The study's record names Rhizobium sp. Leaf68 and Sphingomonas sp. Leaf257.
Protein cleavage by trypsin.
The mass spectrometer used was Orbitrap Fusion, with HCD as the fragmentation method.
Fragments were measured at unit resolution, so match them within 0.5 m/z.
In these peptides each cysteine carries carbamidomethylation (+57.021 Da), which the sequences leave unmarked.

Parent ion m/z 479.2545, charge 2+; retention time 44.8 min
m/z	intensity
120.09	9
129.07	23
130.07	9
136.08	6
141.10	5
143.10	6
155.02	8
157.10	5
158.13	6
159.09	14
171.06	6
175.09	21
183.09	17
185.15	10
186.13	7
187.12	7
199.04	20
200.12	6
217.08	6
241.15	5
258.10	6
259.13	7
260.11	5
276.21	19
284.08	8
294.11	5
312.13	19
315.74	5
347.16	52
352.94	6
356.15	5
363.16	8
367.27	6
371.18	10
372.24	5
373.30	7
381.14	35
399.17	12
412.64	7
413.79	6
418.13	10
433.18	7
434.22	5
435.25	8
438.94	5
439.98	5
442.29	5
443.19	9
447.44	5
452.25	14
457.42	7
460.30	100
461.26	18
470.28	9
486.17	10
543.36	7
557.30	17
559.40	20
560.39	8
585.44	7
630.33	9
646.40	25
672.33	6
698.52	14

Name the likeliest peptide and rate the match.
1. [-17.0265]-QAESVLATR [99%]

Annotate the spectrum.
155.02 (a2) | 157.10 (y1-H2O) | 158.13 (y1-NH3) | 175.09 (y1) | 183.09 (b2) | 259.13 (y2-NH3) | 276.21 (y2) | 284.08 (a3) | 294.11 (b3-H2O) | 312.13 (b3) | 347.16 (y3) | 371.18 (a4) | 381.14 (b4-H2O) | 399.17 (b4) | 442.29 (y4-H2O) | 460.30 (y4) | 461.26 (y4 isotope) | 559.40 (y5) | 560.39 (y5 isotope) | 646.40 (y6)

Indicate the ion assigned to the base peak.
The ion y4 accounts for m/z 460.30: the last 4 residues (LATR), charge 1+.

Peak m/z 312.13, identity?
That's b3 at m/z 312.13, in other words the first 3 residues (QAE), charge 1+.

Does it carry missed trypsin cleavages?
No missed cleavages.